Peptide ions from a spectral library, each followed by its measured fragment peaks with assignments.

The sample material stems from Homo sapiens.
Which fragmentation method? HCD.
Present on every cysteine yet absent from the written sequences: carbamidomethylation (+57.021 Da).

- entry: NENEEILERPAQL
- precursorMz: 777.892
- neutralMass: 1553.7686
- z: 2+
101.072[5] = immonium Q
102.056[12] = immonium E
110.072[6]
120.081[6]
129.103[12]
130.086[3]
136.076[9]
144.081[4]
147.113[6]
157.061[4]
159.092[4]
169.097[3] = internal-PA
171.077[5]
171.092[4]
172.072[3]
175.119[12]
181.061[5]
185.056[4]
197.129[4]
199.072[11]
200.103[3] = internal-AQ
201.123[6]
215.139[4]
216.098[32] = a2
217.082[3]
222.016[4]
226.083[21] = b2-H2O
227.067[7] = b2-NH3
241.082[3] = internal-EE-H2O
242.150[14] = y2-H2O
243.134[11] = y2-NH3
244.093[70] = b2
245.078[4]
259.093[5] = internal-EE
260.161[7] = y2
297.156[9] = internal-PAQ
323.100[3]
324.083[5]
341.109[12] = b3-NH3
355.125[10] = internal-ENE-H2O
356.109[5]
357.177[3]
358.136[15] = b3
373.136[22] = internal-ENE
383.120[7]
387.199[3]
399.236[4] = internal-LER
401.130[3]
428.251[21] = y4
459.184[4] = a4
470.153[7] = b4-NH3
484.169[4]
486.220[4] = internal-NEEI
487.179[21] = b4
512.162[6]
543.314[3]
567.325[4] = y5-NH3
571.199[4]
582.167[5]
582.304[4]
584.352[40] = y5
598.206[3] = b5-H2O
599.195[14] = b5-NH3
616.221[16] = b5
657.013[3]
684.283[4]
695.385[10] = y6-H2O
696.378[4]
712.280[6] = b6-NH3
713.395[49] = y6
729.303[6] = b6
736.859[3]
737.352[7]
769.345[3]
799.452[3]
808.467[4] = y7-H2O
809.457[5] = y7-NH3
826.479[100] = y7
884.447[3]
915.451[3]
924.460[3]
939.563[59] = y8
949.548[3]
954.434[4]
1002.510[4]
1050.597[5] = y9-H2O
1068.606[45] = y9
1078.590[3]
1083.548[5]
1099.536[3] = a9
1110.510[3] = b9-NH3
1127.534[16] = b9
1179.640[4] = y10-H2O
1180.621[4] = y10-NH3
1197.650[24] = y10
1294.676[5] = y11-NH3
1295.638[5]
1296.626[3]
1311.694[31] = y11
1451.708[6]
$$$$
ID confidence: 0.99